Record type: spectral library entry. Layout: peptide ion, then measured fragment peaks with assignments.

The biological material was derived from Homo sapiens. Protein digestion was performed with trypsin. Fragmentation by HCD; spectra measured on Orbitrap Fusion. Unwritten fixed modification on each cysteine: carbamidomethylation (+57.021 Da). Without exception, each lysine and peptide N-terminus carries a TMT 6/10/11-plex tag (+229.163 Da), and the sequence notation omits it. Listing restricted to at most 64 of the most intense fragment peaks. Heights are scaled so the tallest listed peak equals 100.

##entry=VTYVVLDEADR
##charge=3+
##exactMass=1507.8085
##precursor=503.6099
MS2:
136.076;21(imm. Y)  158.092;12(y1-NH3)  158.608;2  175.119;47(y1)  175.156;3  176.160;3  177.621;3  182.043;2
185.164;7  201.123;4(internal-LD-CO)  217.082;7(internal-DE-CO)  226.262;19  229.118;5(internal-LD)  230.170;47(intact tag)  230.198;2  245.077;10(internal-DE)
273.119;10(y2-NH3)  290.144;4(y2)  301.242;7(a1)  316.113;4(internal-DEA)  329.238;15(b1)  330.178;5  343.753;6  344.157;7(y3-NH3)
361.182;17(y3)  376.275;17  386.259;6  402.294;3(a2)  412.276;9(b2-H2O)  430.286;48(b2)  434.823;5  448.817;7
472.212;5(y4-H2O)  478.289;3  486.323;45  487.307;100  490.225;37(y4)  512.844;3  549.322;7  565.353;23(a3)
570.365;6  575.337;14(b3-H2O)  588.221;4(y5-NH3)  593.349;81(b3)  605.251;43(y5)  664.422;11(a4)  692.418;60(b4)  718.336;35(y6)
791.486;15(b5)  817.406;10(y7)  1435.802;3
Certainty: 0.99

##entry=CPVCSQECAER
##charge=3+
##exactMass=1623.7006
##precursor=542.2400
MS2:
133.043;23(imm. C(cam))  169.132;4  173.150;5  175.118;18(y1)  181.606;4  186.152;3  216.098;5  226.260;14
226.292;4  230.170;36(intact tag)  247.196;4  269.126;3  279.667;33  280.219;4  299.193;3  362.205;8(a1)
375.198;5(y3)  376.275;8  390.200;67(b1)  395.264;4  409.261;6  487.255;7(b2)  489.821;7  490.322;37
503.314;4  511.976;6  512.312;7  517.649;27  517.983;100  521.982;10  535.232;14(y4)  558.322;12(a3)
586.318;25(b3)  597.336;5  597.849;4  633.373;4  646.259;4(y5-H2O)  655.342;6  661.887;3  664.272;14(y5)
689.398;6  689.900;8  697.404;19  697.906;33  704.417;4  733.432;4  734.421;5  775.300;8(y6-NH3)
792.323;6(y6)  822.512;4  824.542;3  825.526;4  853.476;5  879.353;11(y7)  925.510;8  926.511;14
927.536;11  928.519;19  930.369;4  964.509;4  1039.370;4  1236.661;3  1237.660;4  1238.670;5
Certainty: 0.99

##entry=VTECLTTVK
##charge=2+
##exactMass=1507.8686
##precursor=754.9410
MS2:
173.149;7  175.118;11  175.156;6  188.159;8  226.278;22  230.140;5  230.169;100(intact tag)  248.179;5
301.242;28(a1)  329.238;35(b1)  341.145;8  343.172;5  345.195;6  360.197;5  376.275;45(y1)  391.125;5(internal-TEC)
430.284;12(b2)  463.307;7  475.343;11(y2)  531.336;6(a3)  557.273;6  559.330;17(b3)  561.269;17  572.351;30
576.387;18(y3)  628.324;5  677.440;20(y4)  687.368;5  691.362;11(a4)  719.362;24(b4)  722.920;5  724.333;6
728.380;5  732.920;7  745.936;9(precursor-H2O^2)  757.362;6  786.441;5  790.530;9(y5)  793.418;8  804.448;8(a5)
832.438;11(b5)  889.491;5  906.502;6  915.480;4(b6-H2O)  933.484;13(b6)  938.425;32  949.498;16  950.549;9(y6)
1016.530;14(b7-H2O)  1034.526;13(b7)  1035.555;5  1051.506;7  1079.585;5(y7)  1115.592;8(b8-H2O)  1133.612;6(b8)  1150.587;5
1180.644;18(y8)  1279.716;6  1333.728;4  1334.676;5  1350.740;10  1351.728;21  1352.714;31  1355.686;12
Certainty: 0.99

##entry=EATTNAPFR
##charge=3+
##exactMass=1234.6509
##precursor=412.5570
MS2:
120.080;26(imm. F)  136.075;14  141.066;13  158.093;19(y1-NH3)  167.081;13  170.121;14  173.149;9  175.118;54(y1)
184.117;9  192.631;10  203.122;9  210.123;24(y3^2)  217.133;14  226.270;27  230.170;89(intact tag)  243.149;10
244.158;12  245.127;10  248.147;21  248.181;23  250.081;13  264.156;9  269.166;11  276.657;79
298.665;9  303.681;20  305.160;18(y2-NH3)  312.152;9  312.194;100  322.187;33(y2)  325.694;11  326.191;90
329.239;9  331.217;15(a1)  339.233;9  339.693;12  359.211;58(b1)  367.227;30  376.275;97  391.713;15
399.709;73  402.205;9  402.261;9  419.239;86(y3)  430.249;56(b2)  487.308;26  490.274;26(y4)  495.287;15
503.301;9(a3)  504.330;9  513.287;30(b3-H2O)  531.296;35(b3)  544.331;27  552.310;31  561.354;32  587.291;18(y5-NH3)
604.324;26(y5)  614.328;22(b4-H2O)  623.378;10  632.346;19(b4)  651.380;43  652.373;10  746.384;13(b5)  782.424;9
Certainty: 0.99

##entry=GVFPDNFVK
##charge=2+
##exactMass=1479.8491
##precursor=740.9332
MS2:
120.081;8(imm. F)  158.092;10  159.092;9  173.150;6  175.118;23  175.156;4  176.159;6  188.160;9
226.280;9  230.170;100(intact tag)  245.125;10  262.150;33  287.192;23(b1)  315.260;4  327.131;6(internal-PDN)  329.238;4
333.213;16  343.255;5  358.266;29(a2)  361.211;29  376.275;37(y1)  386.259;46(b2)  446.205;4  446.298;5
474.199;7(internal-FPDN)  474.293;23  475.355;11  488.207;4  505.236;56  505.333;16(a3)  529.316;5  533.328;35(b3)
545.273;4  559.383;4  587.375;13  603.234;3  622.408;7(y3)  674.414;15  736.452;20(y4)  745.405;22(b5)
792.405;3  806.327;3  859.449;12(b6)  893.379;9  948.534;29(y6)  975.511;12  978.518;8  979.544;4
1006.493;17  1089.546;6  1095.594;9(y7)  1105.576;5(b8)  1106.599;5  1119.538;9  1218.591;4  1250.582;6
1251.634;7  1306.624;4  1307.646;4  1308.685;4  1321.623;5  1322.653;19  1323.686;31  1326.707;18
Certainty: 0.99